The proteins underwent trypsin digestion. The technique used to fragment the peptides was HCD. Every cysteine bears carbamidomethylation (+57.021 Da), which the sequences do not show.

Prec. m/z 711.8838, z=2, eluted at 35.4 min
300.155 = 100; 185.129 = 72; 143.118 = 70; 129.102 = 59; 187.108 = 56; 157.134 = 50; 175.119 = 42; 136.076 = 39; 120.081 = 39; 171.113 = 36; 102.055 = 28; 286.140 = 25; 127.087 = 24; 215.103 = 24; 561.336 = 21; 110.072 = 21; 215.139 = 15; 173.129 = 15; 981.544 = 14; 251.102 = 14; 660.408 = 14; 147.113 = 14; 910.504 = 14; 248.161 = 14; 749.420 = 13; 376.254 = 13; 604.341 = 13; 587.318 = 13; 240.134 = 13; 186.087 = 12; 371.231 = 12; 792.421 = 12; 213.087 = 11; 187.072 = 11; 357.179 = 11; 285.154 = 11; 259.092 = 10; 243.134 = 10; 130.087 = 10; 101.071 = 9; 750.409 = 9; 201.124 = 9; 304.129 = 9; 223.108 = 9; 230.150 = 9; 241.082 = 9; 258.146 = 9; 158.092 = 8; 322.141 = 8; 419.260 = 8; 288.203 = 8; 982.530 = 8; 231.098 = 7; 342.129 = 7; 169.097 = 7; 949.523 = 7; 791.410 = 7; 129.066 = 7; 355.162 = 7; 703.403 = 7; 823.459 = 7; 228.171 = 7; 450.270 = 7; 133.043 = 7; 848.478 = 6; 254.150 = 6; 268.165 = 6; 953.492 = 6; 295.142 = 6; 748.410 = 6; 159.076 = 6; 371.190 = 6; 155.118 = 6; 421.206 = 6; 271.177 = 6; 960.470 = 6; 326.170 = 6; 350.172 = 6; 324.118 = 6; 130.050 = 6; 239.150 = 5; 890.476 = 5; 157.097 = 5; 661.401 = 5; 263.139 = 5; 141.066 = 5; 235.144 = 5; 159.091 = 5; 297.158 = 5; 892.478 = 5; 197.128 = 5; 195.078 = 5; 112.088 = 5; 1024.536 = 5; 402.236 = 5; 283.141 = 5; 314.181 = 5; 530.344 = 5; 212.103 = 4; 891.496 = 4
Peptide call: no reliable match